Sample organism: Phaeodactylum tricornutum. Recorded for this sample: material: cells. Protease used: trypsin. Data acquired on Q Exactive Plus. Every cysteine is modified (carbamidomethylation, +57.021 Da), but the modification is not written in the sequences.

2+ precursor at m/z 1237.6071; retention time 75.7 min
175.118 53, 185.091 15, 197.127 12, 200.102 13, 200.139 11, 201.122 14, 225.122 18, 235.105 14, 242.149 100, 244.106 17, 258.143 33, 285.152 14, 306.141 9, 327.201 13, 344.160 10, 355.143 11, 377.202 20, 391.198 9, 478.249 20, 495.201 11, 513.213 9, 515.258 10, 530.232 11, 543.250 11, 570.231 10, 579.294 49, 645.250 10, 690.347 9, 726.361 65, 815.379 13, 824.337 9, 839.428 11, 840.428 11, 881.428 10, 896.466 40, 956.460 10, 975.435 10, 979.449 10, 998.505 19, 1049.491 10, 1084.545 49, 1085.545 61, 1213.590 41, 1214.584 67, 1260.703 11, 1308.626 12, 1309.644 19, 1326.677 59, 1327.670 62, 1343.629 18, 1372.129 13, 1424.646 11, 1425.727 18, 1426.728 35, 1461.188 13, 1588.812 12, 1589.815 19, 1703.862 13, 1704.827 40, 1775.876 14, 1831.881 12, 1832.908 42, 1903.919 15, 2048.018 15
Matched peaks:
200.10,int AGA
225.12,b2-NH3+
242.15,b2+
258.14,y2-H2O+
377.20,y3+
478.25,y4+
579.29,y5+
726.36,y6+
896.47,y8+
1084.55,y10+
1085.55,y10+ iso1
1213.59,y11+
1309.64,y12-NH3+
1326.68,y12+
1327.67,y12+ iso1
1425.73,y13+
1588.81,y14+
1589.82,y14+ iso1
1703.86,y15+
1831.88,y17+
Possible identities: {"IQWGSAGADYVIESTGIFTTTEK": "99%"}
PTMs: none
Chemical formula: C111H168N26O38
Calculated mass: 2473.2013 Da
Intensity explained: 51%
Bond coverage: 13 of 22
Source protein: Triosephosphate isomerase/glyceraldehyde-3-phosphate dehydrogenase (TPI/GapC3, B7FSI3)
Position in protein: 364-386
Organism: Phaeodactylum tricornutum
Precursor neutral mass: 2473.200 Da
Stretches of unproven order: I1-Q2, W3-A6, G7-A8, S14-T15, G16-I17, T21-K23